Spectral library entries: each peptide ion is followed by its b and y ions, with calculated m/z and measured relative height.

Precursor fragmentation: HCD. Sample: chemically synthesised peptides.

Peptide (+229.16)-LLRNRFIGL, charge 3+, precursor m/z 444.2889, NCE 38
```text
(132.10 90) [y1],
(189.12 76) [y2],
(306.72 34) [b3++],
(343.25 100) [b1],
(363.74 17) [b4++],
(438.26 17) [y7++],
(441.80 21) [b5++],
(456.34 24) [b2],
(494.81 28) [y8++],
(515.33 21) [b6++],
(600.38 3) [b8++],
(605.38 10) [y5],
(719.42 28) [y6],
(726.48 3) [b4]
```

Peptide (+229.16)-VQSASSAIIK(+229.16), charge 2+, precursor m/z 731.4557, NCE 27
```text
(329.24 65) [b1],
(376.28 100) [y1],
(457.30 35) [b2],
(489.36 41) [y2],
(544.33 20) [b3],
(567.34 6) [y9++],
(602.44 20) [y3],
(615.37 25) [b4],
(673.48 14) [y4],
(702.40 21) [b5],
(760.51 19) [y5],
(789.43 12) [b6],
(847.55 26) [y6],
(860.47 18) [b7],
(918.58 16) [y7],
(973.55 35) [b8],
(1005.61 21) [y8],
(1086.64 33) [b9],
(1133.67 43) [y9]
```

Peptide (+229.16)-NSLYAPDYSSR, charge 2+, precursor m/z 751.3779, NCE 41
```text
(175.12 41) [y1],
(262.15 10) [y2],
(314.14 5) [y5++],
(344.21 35) [b1],
(349.18 8) [y3],
(431.25 62) [b2],
(512.25 100) [y4],
(544.33 60) [b3],
(627.27 3) [y5],
(707.39 49) [b4],
(724.33 14) [y6],
(778.43 24) [b5],
(795.36 9) [y7],
(958.43 8) [y8],
(990.51 12) [b7],
(1071.51 3) [y9],
(1158.54 5) [y10]
```

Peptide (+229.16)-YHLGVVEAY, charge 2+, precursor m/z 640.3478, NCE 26
```text
(182.08 11) [y1],
(253.12 8) [y2],
(350.70 20) [b4++],
(382.16 3) [y3],
(393.23 2) [b1],
(400.24 47) [b5++],
(449.77 35) [b6++],
(481.23 2) [y4],
(514.29 100) [b7++],
(530.29 10) [b2],
(549.81 62) [b8++],
(643.38 9) [b3],
(700.40 10) [b4],
(799.47 26) [b5],
(898.53 17) [b6],
(1027.58 8) [b7],
(1098.61 2) [b8]
```

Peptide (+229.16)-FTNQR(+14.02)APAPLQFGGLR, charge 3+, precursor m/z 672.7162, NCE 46
```text
(175.12 100) [y1],
(288.20 5) [y2],
(377.24 55) [b1],
(402.25 26) [y4],
(444.26 12) [y8++],
(445.76 23) [b5++],
(478.29 40) [b2],
(479.78 5) [y9++],
(481.27 13) [b6++],
(529.80 6) [b7++],
(549.31 25) [y5],
(565.32 56) [b8++],
(592.33 59) [b3],
(613.85 11) [b9++],
(670.39 12) [b10++],
(677.37 25) [y6],
(720.39 41) [b4],
(734.42 14) [b11++],
(790.46 12) [y7],
(836.46 4) [b13++],
(887.51 44) [y8],
(958.55 12) [y9],
(1055.60 59) [y10],
(1126.64 27) [y11]
```

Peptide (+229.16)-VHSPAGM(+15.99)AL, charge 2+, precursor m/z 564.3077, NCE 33
```text
(132.10 3) [y1],
(203.14 7) [y2],
(325.69 2) [b4++],
(329.24 5) [b1],
(350.17 4) [y3],
(361.21 11) [b5++],
(389.72 65) [b6++],
(463.24 100) [b7++],
(466.30 13) [b2],
(498.76 36) [b8++],
(553.33 22) [b3],
(575.29 5) [y6],
(662.32 1) [y7],
(721.42 7) [b5],
(778.44 6) [b6],
(925.48 2) [b7]
```

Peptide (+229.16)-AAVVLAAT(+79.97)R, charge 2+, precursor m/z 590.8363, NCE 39
```text
(175.12 37) [y1],
(301.21 34) [b1],
(372.24 42) [b2],
(471.31 64) [b3],
(570.38 100) [b4],
(683.47 60) [b5],
(754.50 38) [b6],
(825.54 7) [b7]
```